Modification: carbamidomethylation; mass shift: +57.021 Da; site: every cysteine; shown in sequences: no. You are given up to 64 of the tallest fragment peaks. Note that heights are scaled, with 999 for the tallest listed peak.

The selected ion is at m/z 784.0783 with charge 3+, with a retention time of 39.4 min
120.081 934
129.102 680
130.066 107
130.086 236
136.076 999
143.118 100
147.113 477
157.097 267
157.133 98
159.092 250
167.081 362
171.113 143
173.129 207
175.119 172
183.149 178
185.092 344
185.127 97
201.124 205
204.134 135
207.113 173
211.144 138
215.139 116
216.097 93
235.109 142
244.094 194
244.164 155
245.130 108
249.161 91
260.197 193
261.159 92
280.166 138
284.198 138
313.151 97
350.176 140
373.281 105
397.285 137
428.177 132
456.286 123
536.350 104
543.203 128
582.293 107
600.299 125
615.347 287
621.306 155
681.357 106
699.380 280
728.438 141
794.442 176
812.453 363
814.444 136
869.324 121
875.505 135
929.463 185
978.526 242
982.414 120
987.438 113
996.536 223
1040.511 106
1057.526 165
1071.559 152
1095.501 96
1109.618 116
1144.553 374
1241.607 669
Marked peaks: 147.113 [y1+ +K], 260.197 [y2+ +L], 373.281 [y3+ +L], 536.350 [y4+ +Y], 814.444 [y6+ +DY], 929.463 [y7+ +D], 1057.526 [y8+ +Q], 1144.553 [y9+ +S], 1241.607 [y10+ +P], 621.306 [y10++], 244.094 [b2+ +EN], 600.299 [b5+ +IKD], 812.453 [b7+ +VL], 996.536 [b9+ +PS], 1109.618 [b10+ +L], 129.102 [y1-H2O+], 130.086 [y1-NH3+], 582.293 [b5-H2O+], 681.357 [b6-H2O+], 794.442 [b7-H2O+], 978.526 [b9-H2O+], 216.097 [a2+], 157.097 [int PS-CO], 167.081 [int PS-H2O], 173.129 [int SL-CO], 183.149 [int LP-CO], 185.092 [int PS], 201.124 [int SL], 211.144 [int LP], 313.151 [int PSQ], 428.177 [int PSQD], 543.203 [int PSQDD], 136.076 [imm(Y)]
ID: ENIKDVLPSLPSQDDYYLLK [almost certain, 99%]
Calculated mass: 2349.2104 Da
Mass error: +1.1 ppm
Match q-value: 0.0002
Neutral mass: 2349.213 Da

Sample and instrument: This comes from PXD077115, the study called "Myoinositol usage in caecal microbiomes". The biological source of the sample is Gallus gallus. Recorded for this sample: material: enrichment culture cell pellet from caecal digesta; treatment: 13C-labelled myo-inositol, 1 mM; dose: 1 mM; time: 8 hour incubation; medium: anaerobic minimal medium, 39 °C. The protein sample was treated with trypsin for digestion. Spectra from Q Exactive HF, fragmentation method HCD.